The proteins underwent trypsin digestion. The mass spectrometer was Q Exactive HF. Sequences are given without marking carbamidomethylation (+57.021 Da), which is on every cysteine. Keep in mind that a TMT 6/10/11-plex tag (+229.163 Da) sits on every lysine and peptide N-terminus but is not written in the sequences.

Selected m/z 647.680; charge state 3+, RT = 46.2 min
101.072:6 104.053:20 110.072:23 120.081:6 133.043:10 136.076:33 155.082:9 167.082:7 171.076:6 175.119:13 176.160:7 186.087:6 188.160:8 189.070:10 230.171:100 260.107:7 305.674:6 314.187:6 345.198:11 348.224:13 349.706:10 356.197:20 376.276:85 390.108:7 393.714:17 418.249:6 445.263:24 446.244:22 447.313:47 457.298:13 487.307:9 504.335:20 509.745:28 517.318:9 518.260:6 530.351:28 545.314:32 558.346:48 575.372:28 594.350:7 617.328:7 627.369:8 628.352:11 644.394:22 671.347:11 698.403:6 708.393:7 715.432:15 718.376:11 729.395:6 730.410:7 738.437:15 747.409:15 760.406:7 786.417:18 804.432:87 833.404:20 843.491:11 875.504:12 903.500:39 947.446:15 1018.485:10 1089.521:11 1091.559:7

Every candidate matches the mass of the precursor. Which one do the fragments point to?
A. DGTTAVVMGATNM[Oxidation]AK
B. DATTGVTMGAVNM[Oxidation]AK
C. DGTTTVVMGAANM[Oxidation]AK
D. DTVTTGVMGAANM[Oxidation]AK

D (DTVTTGVMGAANM[Oxidation]AK). Per candidate, the matched b and y ions number 5 for A, 5 for B, 8 for C and 11 for D.

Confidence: secure
Labelled peaks: 376.276 is y(1), 447.313 is y(2), 594.350 is y(3), 708.393 is y(4), 345.198 is b(1), 446.244 is b(2), 545.314 is b(3), 747.409 is b(5), 804.432 is b(6), 903.500 is b(7), 1091.559 is b(9), 530.351 is y(3)-CH4SO, 644.394 is y(4)-CH4SO, 715.432 is y(5)-CH4SO, 843.491 is y(7)-CH4SO, 628.352 is b(4)-H2O, 729.395 is b(5)-H2O, 786.417 is b(6)-H2O, 418.249 is a(2), 517.318 is a(3), 875.504 is a(7), 260.107 is int MGA, 104.053 is imm. M, 230.171 is intact tag
Likely interfering peptide: SQICDNAALYAQK (3+), giving 445.263 is b(2), 504.335 is y(2), 558.346 is b(3), 575.372 is y(3), 718.376 is b(4), 738.437 is y(4), 833.404 is b(5), 947.446 is b(6), 1018.485 is b(7), 1089.521 is b(8)